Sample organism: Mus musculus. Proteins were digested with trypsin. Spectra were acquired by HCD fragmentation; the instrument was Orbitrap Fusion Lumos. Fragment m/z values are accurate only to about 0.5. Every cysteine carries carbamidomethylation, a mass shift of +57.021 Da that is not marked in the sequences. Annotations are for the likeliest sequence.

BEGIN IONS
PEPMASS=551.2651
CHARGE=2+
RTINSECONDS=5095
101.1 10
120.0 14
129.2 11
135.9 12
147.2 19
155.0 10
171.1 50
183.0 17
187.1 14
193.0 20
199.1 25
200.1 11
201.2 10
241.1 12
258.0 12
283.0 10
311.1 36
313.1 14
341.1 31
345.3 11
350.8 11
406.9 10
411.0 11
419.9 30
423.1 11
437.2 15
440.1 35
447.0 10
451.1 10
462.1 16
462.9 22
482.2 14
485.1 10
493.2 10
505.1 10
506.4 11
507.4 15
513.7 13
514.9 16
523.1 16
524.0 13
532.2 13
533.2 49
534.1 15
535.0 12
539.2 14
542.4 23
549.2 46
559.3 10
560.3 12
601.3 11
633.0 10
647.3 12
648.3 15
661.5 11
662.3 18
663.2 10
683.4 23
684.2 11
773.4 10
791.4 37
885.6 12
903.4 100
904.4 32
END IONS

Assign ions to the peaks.
147.2 y(1)
462.1 y(3)
549.2 y(4)
662.3 y(5)
791.4 y(6)
183.0 b(2)
311.1 b(3)
440.1 b(4)
532.2 y(4)-NH3
773.4 y(6)-H2O
423.1 b(4)-NH3
155.0 a(2)
542.4 precursor-H2O(2+)
663.2 y(5)+i

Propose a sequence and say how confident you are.
[-17.0265]-QAQELSWEK
Assignment confidence: 99%